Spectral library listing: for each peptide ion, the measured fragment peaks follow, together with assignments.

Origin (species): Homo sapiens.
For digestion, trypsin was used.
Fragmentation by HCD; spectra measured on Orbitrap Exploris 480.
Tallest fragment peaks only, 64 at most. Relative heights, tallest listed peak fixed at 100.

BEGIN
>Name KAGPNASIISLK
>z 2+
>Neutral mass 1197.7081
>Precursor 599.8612
mass/charge	Intensity [%]	Ion
120.081	15
122.082	13
129.102	100	y1-H2O
129.114	6
130.087	14	y1-NH3
136.076	52
147.113	35	y1
155.118	13
158.080	6
162.055	6
173.129	7
175.119	29
185.164	6
189.087	7
198.124	14
200.140	17	b2
201.123	7
217.083	9
228.133	6
228.475	53
232.141	19
283.139	6	int(PNA)
299.140	18
347.229	13	y3
429.284	6
443.253	6
457.257	10
460.313	7	y4
483.118	20
509.099	6
510.281	21
527.108	12
541.283	6
555.102	19
556.315	9
557.095	9
571.362	11
575.211	28
578.004	10
578.337	7
578.664	6
581.338	9
590.852	6	parent-H2O++
591.353	8	parent-NH3++
613.343	23
626.327	7	b7
643.354	43
729.454	7
739.411	11	b8
759.410	6
761.404	7
762.398	6
815.407	12
842.410	9
852.500	12	b9
871.441	12
921.515	15	b10-H2O
939.534	9	b10
942.558	9	y9
992.424	6
999.587	11	y10
1000.575	11
1070.611	16	y11
1172.167	8
END
Estimated confidence: high

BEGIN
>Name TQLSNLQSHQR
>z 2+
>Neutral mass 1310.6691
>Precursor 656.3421
mass/charge	Intensity [%]	Ion
120.080	3
129.102	10
136.076	4
169.061	2
173.128	4	int(LS-CO)
175.119	16	y1
186.088	4
195.076	20
197.129	2
201.123	4	int(LS)
202.083	3	int(SN)
202.118	7	a2
212.103	9	b2-H2O
213.086	3	b2-NH3
214.155	3	int(QL-CO)
225.098	2	int(SH)
228.482	4
230.114	100	b2
242.150	3	int(QL)
286.150	2	y2-NH3
303.177	13	y2
315.165	5	int(LSN)
325.190	3	b3-H2O
343.198	11	b3
412.219	2	b4-H2O
423.210	3	y3-NH3
440.236	11	y3
441.730	2	y7++
485.246	6	y8++
509.242	3
510.239	4	y4-NH3
527.267	30	y4
533.276	3	y9-NH3++
539.282	3
541.788	9	y9++
588.300	3
588.793	3
596.813	5	y10-H2O++
597.308	8	y10-NH3++
621.299	4
629.814	2
637.317	4	y5-H2O
638.308	12
638.822	3
647.343	3	parent-H2O++
647.831	5	parent-NH3++
665.311	2
681.674	2
682.010	2
751.383	3	y6-NH3
768.411	25	y6
818.412	2
865.429	5	y7-NH3
882.454	33	y7
926.455	5
926.943	3
951.474	4	y8-H2O
952.460	12	y8-NH3
969.485	95	y8
980.449	3
1064.556	5	y9-H2O
1065.544	12	y9-NH3
1082.570	94	y9
1193.607	2	y10-NH3
END
Estimated confidence: high

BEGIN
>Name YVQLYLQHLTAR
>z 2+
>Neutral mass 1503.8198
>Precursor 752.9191
mass/charge	Intensity [%]	Ion
120.081	14
129.102	16
130.087	5
136.076	86	imm Y
147.113	6
159.092	4
171.113	4
175.119	20	y1
183.112	4
187.144	22	int(LT-CO)
196.145	4
197.128	7	int(LT-H2O)
200.139	5	int(VQ-CO)
214.155	16	int(QL-CO)
215.138	6	int(LT)
224.139	5
228.134	16	int(VQ)
228.470	5
235.144	80	a2
242.150	15	int(QL)
244.165	3
246.156	5	y2
249.159	5	int(LY-CO)
263.139	29	b2
277.154	7	int(LY)
285.156	15
341.219	5	int(VQL)
347.203	18	y3
387.202	6
388.188	5
391.197	54	b3
405.213	11	int(QLY)
460.288	14	y4
501.279	11	y8++
504.280	12	b4
557.819	6	y9++
597.347	37	y5
612.846	19	y10-H2O++
613.341	33	y10-NH3++
621.852	7	y10++
667.346	5	b5
671.391	6	y11++
707.399	4	y6-H2O
708.383	6	y6-NH3
725.404	46	y6
735.420	25
786.368	4
809.384	5
821.467	4	y7-NH3
838.490	64	y7
846.423	5
850.366	4
908.462	4
956.479	3
959.498	4
960.506	8
984.531	6	y8-NH3
1001.552	100	y8
1097.610	4	y9-NH3
1107.576	8
1114.637	64	y9
1225.670	14	y10-NH3
1242.694	52	y10
1287.624	4
END
Estimated confidence: high